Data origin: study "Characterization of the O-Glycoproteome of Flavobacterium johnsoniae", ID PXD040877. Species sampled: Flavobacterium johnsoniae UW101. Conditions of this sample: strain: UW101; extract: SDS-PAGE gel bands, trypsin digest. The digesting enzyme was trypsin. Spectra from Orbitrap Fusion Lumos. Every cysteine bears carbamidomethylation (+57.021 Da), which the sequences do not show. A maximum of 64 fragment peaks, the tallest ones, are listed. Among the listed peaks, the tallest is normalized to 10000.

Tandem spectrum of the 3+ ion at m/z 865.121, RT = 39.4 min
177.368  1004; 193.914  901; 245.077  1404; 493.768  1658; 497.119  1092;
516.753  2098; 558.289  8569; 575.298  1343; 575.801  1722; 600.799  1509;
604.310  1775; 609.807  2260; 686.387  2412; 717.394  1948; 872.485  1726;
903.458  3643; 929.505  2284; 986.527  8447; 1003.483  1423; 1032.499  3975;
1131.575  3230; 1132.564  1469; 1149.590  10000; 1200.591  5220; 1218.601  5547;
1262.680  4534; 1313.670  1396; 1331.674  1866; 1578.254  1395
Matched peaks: 558.289 (y(5)); 686.387 (y(6) +K); 872.485 (y(8) +SV); 929.505 (y(9) +G); 986.527 (y(10) +G); 493.768 (y(10)++); 1149.590 (y(11) +Y); 575.298 (y(11)++); 1262.680 (y(12) +L); 604.310 (b(6)); 717.394 (b(7) +I); 903.458 (b(9) +AD); 1032.499 (b(10) +E); 516.753 (b(10)++); 1131.575 (b(11) +V); 1218.601 (b(12) +S); 609.807 (b(12)++); 1331.674 (b(13) +I); 1132.564 (y(11)-NH3); 1200.591 (b(12)-H2O); 600.799 (b(12)-H2O++); 1313.670 (b(13)-H2O); 245.077 (int. DE); 575.801 (y(11)++ isotope)
Best match: KAFGAEIADEVSILYGGSVKPENAK [99%]
PTMs: none | Chemical formula: C116H185N29O38 | Backbone bonds with an ion: 13 of 24 | Taxon: Flavobacterium johnsoniae | Order not shown by the fragments: K1-E6, A8-D9, S18-V19, P21-K25